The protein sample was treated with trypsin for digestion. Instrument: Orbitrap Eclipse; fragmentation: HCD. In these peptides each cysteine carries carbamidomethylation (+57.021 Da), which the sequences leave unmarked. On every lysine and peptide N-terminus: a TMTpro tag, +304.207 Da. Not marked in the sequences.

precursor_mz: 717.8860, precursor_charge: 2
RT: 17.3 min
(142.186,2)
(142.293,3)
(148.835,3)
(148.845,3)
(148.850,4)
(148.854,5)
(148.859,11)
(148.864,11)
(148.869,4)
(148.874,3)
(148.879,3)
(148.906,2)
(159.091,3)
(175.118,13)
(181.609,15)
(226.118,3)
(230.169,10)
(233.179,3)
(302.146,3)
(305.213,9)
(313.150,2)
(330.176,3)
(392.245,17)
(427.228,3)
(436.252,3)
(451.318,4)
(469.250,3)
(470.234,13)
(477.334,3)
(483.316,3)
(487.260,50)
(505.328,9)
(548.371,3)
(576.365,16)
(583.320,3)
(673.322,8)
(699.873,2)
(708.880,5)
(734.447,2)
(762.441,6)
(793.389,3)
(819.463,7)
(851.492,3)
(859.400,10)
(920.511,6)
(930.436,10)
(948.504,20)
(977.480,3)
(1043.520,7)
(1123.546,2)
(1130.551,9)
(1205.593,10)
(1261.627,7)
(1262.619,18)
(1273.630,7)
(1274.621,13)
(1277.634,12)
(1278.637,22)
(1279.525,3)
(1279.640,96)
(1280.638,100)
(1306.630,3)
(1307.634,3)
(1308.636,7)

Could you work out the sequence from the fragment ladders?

Precursor m/z 717.8860 at 2+ works out to 1433.757 Da neutral mass.

With water plus a proton (19.018) as the starting point, the y ladder from the C-terminus reads:
y1 175.118: +156.100 = R
y ion 487.260: +312.142 = a gap, left open
y ion 673.322: +186.062 = perhaps W, or A + D, or E + G (order unknown)
y ion 859.400: +186.078 = W
y ion 930.436: +71.036 = A
y ion 1043.520: +113.084 = L/I
Mass difference, last y ion to MH+: 391.24 = S with the terminal +304.21

We read the b series from the N-terminus, starting from a proton (1.007):
b1 392.245: +391.238 = S with the terminal +304.21
b2 505.328: +113.083 = L/I
b3 576.365: +71.037 = A
b4 762.441: +186.076 = W
b5 819.463: +57.022 = G
b6 948.504: +129.041 = E

That gives SLAWGE{312.142}R; these steps do not settle the rest. L stands for leucine or isoleucine, which have the same mass.

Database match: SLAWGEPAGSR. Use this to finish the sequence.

- PAGS: calculated 312.143, observed 312.142
Its calculated mass is 1433.759 Da, and the precursor gives 1433.757.

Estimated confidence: 99%
Identified fragments:
m/z 159.091: immonium W
m/z 175.118: y1
m/z 226.118: internal-PAG
m/z 302.146: y3-NH3
m/z 305.213: cleaved tag
m/z 313.150: internal-PAGS
m/z 392.245: b1
m/z 469.250: y5-H2O
m/z 470.234: y5-NH3
m/z 477.334: a2
m/z 487.260: y5
m/z 505.328: b2
m/z 548.371: a3
m/z 576.365: b3
m/z 673.322: y7
m/z 708.880: prec-H2O 2+
m/z 734.447: a4
m/z 762.441: b4
m/z 819.463: b5
m/z 859.400: y8
m/z 920.511: a6
m/z 930.436: y9
m/z 948.504: b6
m/z 1043.520: y10